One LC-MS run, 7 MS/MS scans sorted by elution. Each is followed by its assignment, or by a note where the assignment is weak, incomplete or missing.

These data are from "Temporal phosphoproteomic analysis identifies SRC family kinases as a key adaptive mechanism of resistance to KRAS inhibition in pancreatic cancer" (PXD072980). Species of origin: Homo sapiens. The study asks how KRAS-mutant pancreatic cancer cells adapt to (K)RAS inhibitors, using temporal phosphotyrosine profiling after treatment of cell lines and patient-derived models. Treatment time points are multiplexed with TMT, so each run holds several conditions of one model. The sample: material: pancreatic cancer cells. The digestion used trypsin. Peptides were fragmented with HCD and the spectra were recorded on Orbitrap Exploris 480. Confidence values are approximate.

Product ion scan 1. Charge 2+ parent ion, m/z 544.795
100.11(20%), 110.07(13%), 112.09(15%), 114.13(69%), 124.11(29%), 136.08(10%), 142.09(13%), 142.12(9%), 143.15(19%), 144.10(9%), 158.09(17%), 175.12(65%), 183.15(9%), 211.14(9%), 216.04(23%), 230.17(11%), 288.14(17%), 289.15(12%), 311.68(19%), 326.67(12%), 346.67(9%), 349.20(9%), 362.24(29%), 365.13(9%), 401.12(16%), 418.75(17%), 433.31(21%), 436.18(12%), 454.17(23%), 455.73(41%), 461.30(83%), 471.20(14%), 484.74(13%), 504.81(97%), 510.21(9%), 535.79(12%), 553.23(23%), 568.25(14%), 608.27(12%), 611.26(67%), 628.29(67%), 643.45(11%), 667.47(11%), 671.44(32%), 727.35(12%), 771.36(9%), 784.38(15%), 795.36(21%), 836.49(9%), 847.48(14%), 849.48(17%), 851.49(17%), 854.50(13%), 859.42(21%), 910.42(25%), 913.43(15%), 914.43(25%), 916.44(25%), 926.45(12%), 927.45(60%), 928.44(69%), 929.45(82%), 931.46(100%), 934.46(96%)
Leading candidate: unassigned

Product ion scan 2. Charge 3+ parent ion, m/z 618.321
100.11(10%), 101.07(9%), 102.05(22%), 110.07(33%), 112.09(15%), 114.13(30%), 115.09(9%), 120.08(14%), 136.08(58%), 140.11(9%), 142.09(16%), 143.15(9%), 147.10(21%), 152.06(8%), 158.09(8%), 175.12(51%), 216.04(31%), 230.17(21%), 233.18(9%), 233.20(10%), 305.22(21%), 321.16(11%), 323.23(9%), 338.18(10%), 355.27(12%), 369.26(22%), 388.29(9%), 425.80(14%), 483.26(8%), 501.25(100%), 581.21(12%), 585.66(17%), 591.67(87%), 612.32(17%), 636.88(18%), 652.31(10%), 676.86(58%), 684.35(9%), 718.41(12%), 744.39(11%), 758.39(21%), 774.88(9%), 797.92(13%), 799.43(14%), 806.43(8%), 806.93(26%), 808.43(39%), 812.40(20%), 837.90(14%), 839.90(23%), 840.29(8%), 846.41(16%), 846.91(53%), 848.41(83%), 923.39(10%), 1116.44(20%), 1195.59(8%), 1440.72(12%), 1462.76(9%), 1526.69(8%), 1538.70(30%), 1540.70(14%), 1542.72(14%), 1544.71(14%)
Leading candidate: [+304.2071]-K[+304.2071]IYSGDY[+79.9663]YR
Assignment confidence: 90%
Other contenders: [+304.2071]-K[+304.2071]IY[+79.9663]SGDYYR [10%]
PTMs: a TMTpro tag on the N-terminus, a TMTpro tag on K1 and phosphorylation on Y7; Chemical formula: C70[13C]14H128N15[15N]4O25P; Backbone bonds with an ion: 6 of 8
Peaks accounted for, taking the likeliest candidate:
100.11(10%) (?), 101.07(9%) (?), 102.05(22%) (?), 110.07(33%) (?), 112.09(15%) (R-NH3 immonium), 114.13(30%) (?), 115.09(9%) (?), 120.08(14%) (?), 136.08(58%) (Y immonium), 140.11(9%) (?), 142.09(16%) (?), 143.15(9%) (?), 147.10(21%) (?), 152.06(8%) (?), 158.09(8%) (y1-NH3), 175.12(51%) (y1), 216.04(31%) (Y(ph) immonium), 230.17(21%) (?), 233.18(9%) (?), 233.20(10%) (?), 305.22(21%) (intact tag), 321.16(11%) (y2-NH3), 323.23(9%) (?), 338.18(10%) (y2), 355.27(12%) (?), 369.26(22%) (b1++), 388.29(9%) (?), 425.80(14%) (b2++), 483.26(8%) (?), 501.25(100%) (?), 581.21(12%) (y3), 585.66(17%) (precursor-H3PO4+++), 591.67(87%) (?), 612.32(17%) (precursor-H2O+++), 636.88(18%) (b6++), 652.31(10%) (?), 676.86(58%) (?), 684.35(9%) (?), 718.41(12%) (?), 744.39(11%) (?), 758.39(21%) (b7++), 774.88(9%) (?), 797.92(13%) (?), 799.43(14%) (?), 806.43(8%) (?), 806.93(26%) (?), 808.43(39%) (?), 812.40(20%) (?), 837.90(14%) (?), 839.90(23%) (?), 840.29(8%) (y6), 846.41(16%) (?), 846.91(53%) (?), 848.41(83%) (?), 923.39(10%) (?), 1116.44(20%) (y8), 1195.59(8%) (?), 1440.72(12%) (?), 1462.76(9%) (?), 1526.69(8%) (?), 1538.70(30%) (?), 1540.70(14%) (?), 1542.72(14%) (?), 1544.71(14%) (?)

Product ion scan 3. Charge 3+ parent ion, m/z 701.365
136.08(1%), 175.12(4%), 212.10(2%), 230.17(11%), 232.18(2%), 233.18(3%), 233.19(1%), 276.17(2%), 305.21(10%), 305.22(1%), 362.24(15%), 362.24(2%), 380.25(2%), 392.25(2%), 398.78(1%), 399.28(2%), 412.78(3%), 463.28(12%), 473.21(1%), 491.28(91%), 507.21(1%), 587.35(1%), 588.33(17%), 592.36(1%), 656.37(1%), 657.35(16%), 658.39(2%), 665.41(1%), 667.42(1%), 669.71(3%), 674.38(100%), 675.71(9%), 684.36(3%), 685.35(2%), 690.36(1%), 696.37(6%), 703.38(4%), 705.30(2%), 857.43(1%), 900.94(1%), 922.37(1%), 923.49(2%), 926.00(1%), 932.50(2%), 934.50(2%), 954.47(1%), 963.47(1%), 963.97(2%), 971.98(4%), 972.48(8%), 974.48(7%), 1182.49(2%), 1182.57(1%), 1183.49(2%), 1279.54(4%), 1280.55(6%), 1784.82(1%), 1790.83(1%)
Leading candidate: [+304.2071]-SK[+304.2071]PPYTDY[+79.9663]VSTR
Assignment confidence: 85%
PTMs: a TMTpro tag on the N-terminus, a TMTpro tag on K2 and phosphorylation on Y8; Chemical formula: C79[13C]14H147N18[15N]4O30P; Backbone bonds with an ion: 5 of 11; Species: Homo sapiens
Peaks accounted for:
136.08(1%) (Y immonium), 175.12(4%) (y1), 212.10(2%) (?), 230.17(11%) (?), 232.18(2%) (?), 233.18(3%) (?), 233.19(1%) (?), 276.17(2%) (y2), 305.21(10%) (intact tag), 305.22(1%) (?), 362.24(15%) (?), 362.24(2%) (?), 380.25(2%) (?), 392.25(2%) (b1), 398.78(1%) (?), 399.28(2%) (?), 412.78(3%) (b2++), 463.28(12%) (?), 473.21(1%) (?), 491.28(91%) (?), 507.21(1%) (?), 587.35(1%) (?), 588.33(17%) (?), 592.36(1%) (?), 656.37(1%) (?), 657.35(16%) (?), 658.39(2%) (?), 665.41(1%) (?), 667.42(1%) (?), 669.71(3%) (?), 674.38(100%) (?), 675.71(9%) (?), 684.36(3%) (?), 685.35(2%) (?), 690.36(1%) (?), 696.37(6%) (?), 703.38(4%) (?), 705.30(2%) (y5), 857.43(1%) (?), 900.94(1%) (?), 922.37(1%) (?), 923.49(2%) (?), 926.00(1%) (?), 932.50(2%) (?), 934.50(2%) (?), 954.47(1%) (?), 963.47(1%) (?), 963.97(2%) (?), 971.98(4%) (?), 972.48(8%) (?), 974.48(7%) (?), 1182.49(2%) (?), 1182.57(1%) (?), 1183.49(2%) (?), 1279.54(4%) (?), 1280.55(6%) (?), 1784.82(1%) (?), 1790.83(1%) (?)

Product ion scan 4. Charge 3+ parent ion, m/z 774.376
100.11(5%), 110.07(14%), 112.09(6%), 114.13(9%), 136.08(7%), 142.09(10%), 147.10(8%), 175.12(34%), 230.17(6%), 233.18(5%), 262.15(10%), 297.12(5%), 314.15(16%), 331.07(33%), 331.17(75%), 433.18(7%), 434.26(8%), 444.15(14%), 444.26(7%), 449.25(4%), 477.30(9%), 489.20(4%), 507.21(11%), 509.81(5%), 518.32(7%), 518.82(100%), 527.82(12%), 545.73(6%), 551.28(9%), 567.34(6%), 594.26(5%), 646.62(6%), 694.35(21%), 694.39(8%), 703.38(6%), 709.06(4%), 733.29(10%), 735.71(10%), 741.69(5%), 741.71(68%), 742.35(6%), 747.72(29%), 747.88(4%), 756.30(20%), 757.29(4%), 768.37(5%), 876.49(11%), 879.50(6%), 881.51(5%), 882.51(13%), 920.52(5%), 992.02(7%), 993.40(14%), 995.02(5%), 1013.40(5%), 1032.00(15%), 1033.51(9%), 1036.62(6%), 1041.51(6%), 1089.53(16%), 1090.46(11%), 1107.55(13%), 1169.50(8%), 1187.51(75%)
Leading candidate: [+304.2071]-ESK[+304.2071]T[+79.9663]PPPYSVY[+79.9663]ER
Assignment confidence: 90%
Other contenders: [+304.2071]-ESK[+304.2071]T[+79.9663]PPPY[+79.9663]SVYER [5%]
PTMs: a TMTpro tag on the N-terminus, a TMTpro tag on K3, phosphorylation on T4 and phosphorylation on Y11; Chemical formula: C86[13C]14H157N19[15N]4O35P2; Backbone bonds with an ion: 7 of 12; Species: Homo sapiens
Peaks accounted for, taking the likeliest candidate:
100.11(5%) (?), 110.07(14%) (?), 112.09(6%) (R-NH3 immonium), 114.13(9%) (?), 136.08(7%) (Y immonium), 142.09(10%) (?), 147.10(8%) (?), 175.12(34%) (y1), 230.17(6%) (?), 233.18(5%) (?), 262.15(10%) (?), 297.12(5%) (?), 314.15(16%) (?), 331.07(33%) (?), 331.17(75%) (?), 433.18(7%) (?), 434.26(8%) (b1), 444.15(14%) (?), 444.26(7%) (?), 449.25(4%) (?), 477.30(9%) (b3++), 489.20(4%) (?), 507.21(11%) (?), 509.81(5%) (?), 518.32(7%) (?), 518.82(100%) (b4-H3PO4++), 527.82(12%) (?), 545.73(6%) (y8++), 551.28(9%) (?), 567.34(6%) (b5-H3PO4++), 594.26(5%) (y9++), 646.62(6%) (?), 694.35(21%) (?), 694.39(8%) (?), 703.38(6%) (?), 709.06(4%) (?), 733.29(10%) (y5), 735.71(10%) (?), 741.69(5%) (?), 741.71(68%) (precursor-H3PO4+++), 742.35(6%) (?), 747.72(29%) (?), 747.88(4%) (?), 756.30(20%) (?), 757.29(4%) (?), 768.37(5%) (precursor-H2O+++), 876.49(11%) (?), 879.50(6%) (?), 881.51(5%) (?), 882.51(13%) (?), 920.52(5%) (?), 992.02(7%) (?), 993.40(14%) (y7), 995.02(5%) (?), 1013.40(5%) (?), 1032.00(15%) (?), 1033.51(9%) (?), 1036.62(6%) (b4-H3PO4), 1041.51(6%) (?), 1089.53(16%) (?), 1090.46(11%) (y8), 1107.55(13%) (?), 1169.50(8%) (y9-H2O), 1187.51(75%) (y9)

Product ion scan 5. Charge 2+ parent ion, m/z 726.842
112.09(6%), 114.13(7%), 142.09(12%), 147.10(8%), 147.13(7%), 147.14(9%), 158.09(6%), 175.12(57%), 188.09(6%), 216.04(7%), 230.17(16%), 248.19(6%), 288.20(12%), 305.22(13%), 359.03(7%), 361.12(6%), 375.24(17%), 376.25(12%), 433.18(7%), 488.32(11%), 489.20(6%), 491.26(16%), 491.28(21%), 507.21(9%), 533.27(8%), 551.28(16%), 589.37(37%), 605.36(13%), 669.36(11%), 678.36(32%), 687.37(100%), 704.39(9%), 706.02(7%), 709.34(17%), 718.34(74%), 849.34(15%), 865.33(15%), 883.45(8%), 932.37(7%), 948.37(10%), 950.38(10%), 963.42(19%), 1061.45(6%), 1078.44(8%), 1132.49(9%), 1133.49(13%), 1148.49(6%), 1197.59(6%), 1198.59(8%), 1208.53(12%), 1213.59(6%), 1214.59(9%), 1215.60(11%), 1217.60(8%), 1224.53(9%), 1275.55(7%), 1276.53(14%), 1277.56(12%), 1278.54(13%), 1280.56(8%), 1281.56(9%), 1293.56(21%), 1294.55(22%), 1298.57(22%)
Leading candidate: unknown

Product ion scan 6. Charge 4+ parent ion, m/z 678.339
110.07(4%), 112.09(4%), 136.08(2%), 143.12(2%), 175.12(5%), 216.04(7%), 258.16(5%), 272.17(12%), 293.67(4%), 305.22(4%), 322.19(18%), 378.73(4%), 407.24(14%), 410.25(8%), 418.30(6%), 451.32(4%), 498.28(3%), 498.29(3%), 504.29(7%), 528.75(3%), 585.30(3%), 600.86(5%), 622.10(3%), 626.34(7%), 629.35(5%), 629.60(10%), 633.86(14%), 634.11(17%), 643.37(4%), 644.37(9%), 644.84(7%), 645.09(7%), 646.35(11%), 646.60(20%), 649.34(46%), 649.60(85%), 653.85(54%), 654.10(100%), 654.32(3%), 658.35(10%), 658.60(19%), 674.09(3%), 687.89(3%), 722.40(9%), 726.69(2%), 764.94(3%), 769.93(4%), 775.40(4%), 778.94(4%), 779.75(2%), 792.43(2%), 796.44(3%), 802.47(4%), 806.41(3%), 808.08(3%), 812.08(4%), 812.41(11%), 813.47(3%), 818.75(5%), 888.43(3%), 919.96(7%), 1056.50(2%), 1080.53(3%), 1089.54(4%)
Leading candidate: [+304.2071]-LSSARPGGLGSSS[+79.9663]LY[+79.9663]GLGASRPR
Assignment confidence: 90%
Other contenders: [+304.2071]-LSSARPGGLGSS[+79.9663]SLY[+79.9663]GLGASRPR [10%]
PTMs: a TMTpro tag on the N-terminus, phosphorylation on S13 and phosphorylation on Y15; Chemical formula: C103[13C]7H187N33[15N]2O40P2; Backbone bonds with an ion: 14 of 22; Species: Homo sapiens
Peaks accounted for, taking the likeliest candidate:
110.07(4%) (?), 112.09(4%) (R-NH3 immonium), 136.08(2%) (Y immonium), 143.12(2%) (?), 175.12(5%) (y1), 216.04(7%) (Y(ph) immonium), 258.16(5%) (y4++), 272.17(12%) (y2), 293.67(4%) (y5++), 305.22(4%) (intact tag), 322.19(18%) (y6++), 378.73(4%) (y7++), 407.24(14%) (y8++), 410.25(8%) (b5++), 418.30(6%) (b1), 451.32(4%) (?), 498.28(3%) (y4-NH3), 498.29(3%) (?), 504.29(7%) (?), 528.75(3%) (y9++), 585.30(3%) (y10++), 600.86(5%) (b10++), 622.10(3%) (?), 626.34(7%) (y6-NH3), 629.35(5%) (?), 629.60(10%) (?), 633.86(14%) (?), 634.11(17%) (?), 643.37(4%) (y6), 644.37(9%) (b11++), 644.84(7%) (?), 645.09(7%) (?), 646.35(11%) (?), 646.60(20%) (?), 649.34(46%) (?), 649.60(85%) (?), 653.85(54%) (precursor-H3PO4++++), 654.10(100%) (precursor-H3PO4++++ isotope), 654.32(3%) (?), 658.35(10%) (?), 658.60(19%) (?), 674.09(3%) (precursor-NH3++++), 687.89(3%) (b12++), 722.40(9%) (b13-H3PO4++), 726.69(2%) (?), 764.94(3%) (?), 769.93(4%) (?), 775.40(4%) (?), 778.94(4%) (b14-H3PO4++), 779.75(2%) (?), 792.43(2%) (?), 796.44(3%) (y8-NH3), 802.47(4%) (b5-NH3), 806.41(3%) (?), 808.08(3%) (?), 812.08(4%) (?), 812.41(11%) (?), 813.47(3%) (y8), 818.75(5%) (?), 888.43(3%) (?), 919.96(7%) (?), 1056.50(2%) (y9), 1080.53(3%) (?), 1089.54(4%) (?)

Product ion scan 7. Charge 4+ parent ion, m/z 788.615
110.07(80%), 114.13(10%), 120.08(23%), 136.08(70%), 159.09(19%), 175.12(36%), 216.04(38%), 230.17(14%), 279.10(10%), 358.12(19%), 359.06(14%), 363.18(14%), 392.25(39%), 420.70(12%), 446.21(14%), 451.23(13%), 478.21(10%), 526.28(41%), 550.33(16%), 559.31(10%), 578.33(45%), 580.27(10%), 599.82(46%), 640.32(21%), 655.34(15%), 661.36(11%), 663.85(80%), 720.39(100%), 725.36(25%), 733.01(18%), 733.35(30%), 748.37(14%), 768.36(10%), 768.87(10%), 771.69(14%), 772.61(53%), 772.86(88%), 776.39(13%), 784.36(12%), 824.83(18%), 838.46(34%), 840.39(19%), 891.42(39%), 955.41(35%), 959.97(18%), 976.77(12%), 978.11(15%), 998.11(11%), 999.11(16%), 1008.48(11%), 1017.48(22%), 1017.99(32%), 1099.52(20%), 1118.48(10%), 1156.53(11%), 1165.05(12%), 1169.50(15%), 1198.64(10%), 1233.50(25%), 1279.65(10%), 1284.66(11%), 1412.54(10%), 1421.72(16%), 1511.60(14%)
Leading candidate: [+304.2071]-SWM[+15.9949]DDYDY[+79.9663]VHLQGK[+304.2071]EEFER
Assignment confidence: 99%
PTMs: a TMTpro tag on the N-terminus, oxidation on M3, phosphorylation on Y8 and a TMTpro tag on K14; Chemical formula: C125[13C]14H202N29[15N]4O46PS; Backbone bonds with an ion: 15 of 18; Species: Homo sapiens
Peaks accounted for:
110.07(80%) (H immonium), 114.13(10%) (?), 120.08(23%) (F immonium), 136.08(70%) (Y immonium), 159.09(19%) (W immonium), 175.12(36%) (y1), 216.04(38%) (Y(ph) immonium), 230.17(14%) (?), 279.10(10%) (internal DY), 358.12(19%) (?), 359.06(14%) (internal DY[+79.9663]), 363.18(14%) (?), 392.25(39%) (b1), 420.70(12%) (?), 446.21(14%) (?), 451.23(13%) (y3), 478.21(10%) (?), 526.28(41%) (y10+++), 550.33(16%) (a2), 559.31(10%) (y11+++), 578.33(45%) (b2), 580.27(10%) (y4), 599.82(46%) (y7++), 640.32(21%) (y12+++), 655.34(15%) (y8-NH3++), 661.36(11%) (b3-CH4SO), 663.85(80%) (y8++), 720.39(100%) (y9++), 725.36(25%) (b3), 733.01(18%) (y14+++), 733.35(30%) (y14+++ isotope), 748.37(14%) (?), 768.36(10%) (?), 768.87(10%) (?), 771.69(14%) (?), 772.61(53%) (precursor-CH4SO++++), 772.86(88%) (precursor-CH4SO++++ isotope), 776.39(13%) (b4-CH4SO), 784.36(12%) (precursor-NH3++++), 824.83(18%) (?), 838.46(34%) (y11++), 840.39(19%) (b4), 891.42(39%) (b5-CH4SO), 955.41(35%) (b5), 959.97(18%) (y12++), 976.77(12%) (?), 978.11(15%) (?), 998.11(11%) (?), 999.11(16%) (?), 1008.48(11%) (y13-H2O++), 1017.48(22%) (y13++), 1017.99(32%) (y13++ isotope), 1099.52(20%) (?), 1118.48(10%) (b6), 1156.53(11%) (y15++), 1165.05(12%) (?), 1169.50(15%) (b7-CH4SO), 1198.64(10%) (y7), 1233.50(25%) (b7), 1279.65(10%) (?), 1284.66(11%) (?), 1412.54(10%) (b8-CH4SO), 1421.72(16%) (?), 1511.60(14%) (b9-CH4SO)